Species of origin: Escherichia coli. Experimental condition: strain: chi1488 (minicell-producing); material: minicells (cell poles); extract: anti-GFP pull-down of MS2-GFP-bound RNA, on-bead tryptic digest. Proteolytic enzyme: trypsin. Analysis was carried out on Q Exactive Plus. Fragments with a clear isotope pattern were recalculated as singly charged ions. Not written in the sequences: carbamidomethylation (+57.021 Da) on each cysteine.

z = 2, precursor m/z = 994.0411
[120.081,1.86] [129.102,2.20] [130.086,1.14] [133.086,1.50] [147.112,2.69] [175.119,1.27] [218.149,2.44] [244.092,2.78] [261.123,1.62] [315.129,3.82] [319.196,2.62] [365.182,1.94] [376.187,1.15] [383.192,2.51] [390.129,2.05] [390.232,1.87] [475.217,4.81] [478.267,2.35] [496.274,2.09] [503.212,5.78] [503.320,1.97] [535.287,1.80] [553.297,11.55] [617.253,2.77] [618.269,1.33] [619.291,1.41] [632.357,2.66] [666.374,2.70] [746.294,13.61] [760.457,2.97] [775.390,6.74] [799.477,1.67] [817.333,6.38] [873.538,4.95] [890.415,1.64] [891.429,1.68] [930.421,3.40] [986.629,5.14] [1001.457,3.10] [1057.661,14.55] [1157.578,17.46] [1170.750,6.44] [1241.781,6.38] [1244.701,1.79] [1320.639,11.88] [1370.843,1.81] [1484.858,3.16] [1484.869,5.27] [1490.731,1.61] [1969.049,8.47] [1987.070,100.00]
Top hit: (-17.03)-QYDINEAIALLKELATAK (confident, 99%)
Molecular formula: C90H147N21O29
Theoretical neutral mass: 1986.0674 Da
Error: +0.1 ppm
Explained intensity: 70%
Taxon: Escherichia coli
Order not shown by the fragments: Q1-D3
Matched peaks: 129.10 is y1-H2O, 130.09 is y1-NH3, 147.11 is y1, 218.15 is y2, 315.13 is NEA internal, 319.20 is y3, 390.13 is b3, 390.23 is y4, 475.22 is a4, 503.21 is b4, 503.32 is y5, 617.25 is b5, 632.36 is y6, 746.29 is b6, 760.46 is y7, 799.48 is y15 2+, 817.33 is b7, 873.54 is y8, 930.42 is b8, 986.63 is y9, 1001.46 is b9, 1057.66 is y10, 1170.75 is y11, 1241.78 is y12, 1370.84 is y13, 1484.87 is y14, 1987.07 is prec